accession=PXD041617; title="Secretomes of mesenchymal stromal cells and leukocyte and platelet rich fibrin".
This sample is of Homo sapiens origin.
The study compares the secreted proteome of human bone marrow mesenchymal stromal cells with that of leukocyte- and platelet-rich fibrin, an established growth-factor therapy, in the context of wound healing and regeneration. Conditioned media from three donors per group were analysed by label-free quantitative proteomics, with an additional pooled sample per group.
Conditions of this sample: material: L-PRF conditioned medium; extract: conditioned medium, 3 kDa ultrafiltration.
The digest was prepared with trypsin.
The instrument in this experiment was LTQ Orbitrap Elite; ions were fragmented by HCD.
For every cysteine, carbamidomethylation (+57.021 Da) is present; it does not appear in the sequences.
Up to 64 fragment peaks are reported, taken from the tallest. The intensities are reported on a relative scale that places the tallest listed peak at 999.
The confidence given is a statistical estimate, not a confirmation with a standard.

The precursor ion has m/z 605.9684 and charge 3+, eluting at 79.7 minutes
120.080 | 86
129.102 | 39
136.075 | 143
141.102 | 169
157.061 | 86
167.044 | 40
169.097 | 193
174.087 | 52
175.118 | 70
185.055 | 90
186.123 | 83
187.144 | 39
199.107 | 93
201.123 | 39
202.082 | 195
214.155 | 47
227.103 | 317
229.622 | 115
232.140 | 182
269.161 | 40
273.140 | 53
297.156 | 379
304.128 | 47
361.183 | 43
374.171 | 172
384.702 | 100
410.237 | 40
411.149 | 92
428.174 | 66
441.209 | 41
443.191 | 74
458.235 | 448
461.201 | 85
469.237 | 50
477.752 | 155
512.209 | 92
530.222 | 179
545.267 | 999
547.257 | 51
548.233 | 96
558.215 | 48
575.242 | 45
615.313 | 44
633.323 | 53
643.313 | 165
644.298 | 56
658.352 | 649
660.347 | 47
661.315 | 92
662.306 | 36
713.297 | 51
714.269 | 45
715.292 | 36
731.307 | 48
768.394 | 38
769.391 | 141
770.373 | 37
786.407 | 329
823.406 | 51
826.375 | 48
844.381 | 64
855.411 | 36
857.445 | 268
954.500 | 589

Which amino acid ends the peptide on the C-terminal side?
It is arginine (R).

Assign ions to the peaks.
120.080 (Imm-F); 141.102 (PA-CO internal); 169.097 (PA internal); 174.087 (a2+); 175.118 (y1+); 185.055 (b2-NH3+); 199.107 (PE-CO internal); 201.123 (SI internal); 202.082 (b2+); 227.103 (PE internal); 229.622 (y4++); 232.140 (y2+); 273.140 (y5++); 297.156 (PAQ internal); 361.183 (y3+); 374.171 (PEF internal); 384.702 (y7-H2O++); 410.237 (IPAQ internal); 411.149 (b4-NH3+); 428.174 (b4+); 441.209 (y4-NH3+); 458.235 (y4+); 461.201 (PEFS internal); 469.237 (y9-NH3++); 477.752 (y9++); 545.267 (y5+); 548.233 (PEFSS internal); 558.215 (b5-NH3+); 575.242 (b5+); 658.352 (y6+); 661.315 (PEFSSI internal); 731.307 (b7-H2O+); 768.394 (y7-H2O+); 769.391 (y7-NH3+); 786.407 (y7+); 844.381 (b8-H2O+); 857.445 (y8+); 954.500 (y9+)

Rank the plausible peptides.
SNPEFSSIPAQISPEGR [very high, 99%]